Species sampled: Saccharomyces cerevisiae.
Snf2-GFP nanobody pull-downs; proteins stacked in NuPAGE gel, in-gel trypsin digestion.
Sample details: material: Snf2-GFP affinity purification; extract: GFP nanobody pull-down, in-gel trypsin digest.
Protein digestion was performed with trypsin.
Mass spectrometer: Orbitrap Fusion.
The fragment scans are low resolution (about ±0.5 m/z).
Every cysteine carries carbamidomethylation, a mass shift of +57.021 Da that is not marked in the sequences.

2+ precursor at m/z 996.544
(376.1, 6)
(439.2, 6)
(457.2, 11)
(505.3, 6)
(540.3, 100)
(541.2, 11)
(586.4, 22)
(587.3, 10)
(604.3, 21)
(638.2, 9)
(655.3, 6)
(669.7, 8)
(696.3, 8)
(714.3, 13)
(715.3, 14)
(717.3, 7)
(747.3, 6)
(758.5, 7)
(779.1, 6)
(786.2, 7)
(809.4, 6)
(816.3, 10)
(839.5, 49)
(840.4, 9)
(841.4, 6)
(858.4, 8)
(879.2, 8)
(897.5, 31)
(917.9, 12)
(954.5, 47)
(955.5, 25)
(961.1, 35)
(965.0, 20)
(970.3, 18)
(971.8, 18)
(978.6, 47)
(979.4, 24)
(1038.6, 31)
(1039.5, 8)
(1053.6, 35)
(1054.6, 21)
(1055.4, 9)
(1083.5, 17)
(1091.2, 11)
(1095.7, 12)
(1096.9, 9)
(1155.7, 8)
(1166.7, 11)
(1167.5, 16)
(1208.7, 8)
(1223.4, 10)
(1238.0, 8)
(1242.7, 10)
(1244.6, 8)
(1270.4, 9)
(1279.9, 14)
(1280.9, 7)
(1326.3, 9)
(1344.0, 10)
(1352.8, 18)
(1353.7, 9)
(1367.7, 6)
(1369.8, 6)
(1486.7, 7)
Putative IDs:
#1 AVWENIIIVGGTTSISGFK | 0.90
Elemental formula: C92H146N22O27; Explained intensity: 30%; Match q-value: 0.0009; Source protein: Actin-like protein ARP9 (ARP9, Q05123); Precursor neutral mass: 1991.073 Da; Order not shown by the fragments: V2-I6, G11-T13, S14-K19
Peak annotations: 954.5 [y10], 961.1 [y18(2+)], 1053.6 [y11], 897.5 [y9], 1038.6 [b9], 955.5 [y10 13C], 1054.6 [y11 13C], 1279.9 [y13], 1095.7 [b10], 1166.7 [y12], 638.2 [y6], 1039.5 [b9 13C], 1280.9 [y13 13C], 809.4 [b7-NH3]